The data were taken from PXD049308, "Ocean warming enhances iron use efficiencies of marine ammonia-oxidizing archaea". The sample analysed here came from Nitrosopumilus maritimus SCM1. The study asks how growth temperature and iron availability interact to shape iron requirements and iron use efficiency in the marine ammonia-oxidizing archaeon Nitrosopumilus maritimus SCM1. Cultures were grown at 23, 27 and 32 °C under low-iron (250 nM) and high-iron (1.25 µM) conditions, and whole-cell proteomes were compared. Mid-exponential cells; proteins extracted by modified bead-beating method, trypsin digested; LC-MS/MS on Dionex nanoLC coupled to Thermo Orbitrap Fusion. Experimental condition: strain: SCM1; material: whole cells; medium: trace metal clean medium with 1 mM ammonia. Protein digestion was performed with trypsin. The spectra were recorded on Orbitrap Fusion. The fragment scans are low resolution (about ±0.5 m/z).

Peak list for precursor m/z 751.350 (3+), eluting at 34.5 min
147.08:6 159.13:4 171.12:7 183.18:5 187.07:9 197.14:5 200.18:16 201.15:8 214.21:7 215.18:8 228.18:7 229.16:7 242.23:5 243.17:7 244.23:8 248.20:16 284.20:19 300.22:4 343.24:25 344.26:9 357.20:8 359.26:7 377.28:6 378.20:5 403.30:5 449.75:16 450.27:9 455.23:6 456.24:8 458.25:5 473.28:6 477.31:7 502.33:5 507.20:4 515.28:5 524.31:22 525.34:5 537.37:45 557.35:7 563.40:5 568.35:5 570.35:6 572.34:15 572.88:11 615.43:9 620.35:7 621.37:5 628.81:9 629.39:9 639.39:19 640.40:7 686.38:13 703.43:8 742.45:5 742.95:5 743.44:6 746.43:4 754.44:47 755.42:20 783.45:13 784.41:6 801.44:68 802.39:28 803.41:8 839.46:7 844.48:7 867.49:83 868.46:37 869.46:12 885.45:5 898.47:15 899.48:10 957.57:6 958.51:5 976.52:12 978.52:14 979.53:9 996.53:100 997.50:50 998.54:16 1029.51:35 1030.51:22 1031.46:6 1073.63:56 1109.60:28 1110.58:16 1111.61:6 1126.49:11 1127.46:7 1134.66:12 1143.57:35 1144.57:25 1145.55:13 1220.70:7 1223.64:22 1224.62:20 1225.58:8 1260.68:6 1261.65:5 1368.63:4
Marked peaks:
248.20  y2 +TK
377.28  y3 +E
524.31  y4 +F
639.39  y5 +D
754.44  y6 +D
867.49  y7 +I
996.53  y8 +E
1109.60  y9 +I
1223.64  y10 +N
187.07  b2 +GE
300.22  b3 +L
557.35  b5 +KE
686.38  b6 +E
801.44  b7 +D
898.47  b8 +P
449.75  b8++
1029.51  b9 +M
515.28  b9++
1143.57  b10 +N
572.34  b10++
628.81  b11++ +I
359.26  y3-H2O
978.52  y8-H2O
783.45  b7-H2O
1126.49  b10-NH3
1368.63  b12-NH3
159.13  a2
525.34  y4 iso1
640.40  y5 iso1
755.42  y6 iso1
802.39  b7 iso1
868.46  y7 iso1
899.48  b8 iso1
997.50  y8 iso1
1030.51  b9 iso1
1110.58  y9 iso1
1127.46  b10-NH3 iso1
1144.57  b10 iso1
1224.62  y10 iso1
Sequences that fit:
- GELKEEDPMNIEIDDFETK 0.99
Modified residues: none | Molecular formula: C96H150N22O38S | Matched intensity: 61% | Backbone bonds with an ion: 15 of 18 | Species: Nitrosopumilus maritimus | Measured neutral mass: 2251.028 Da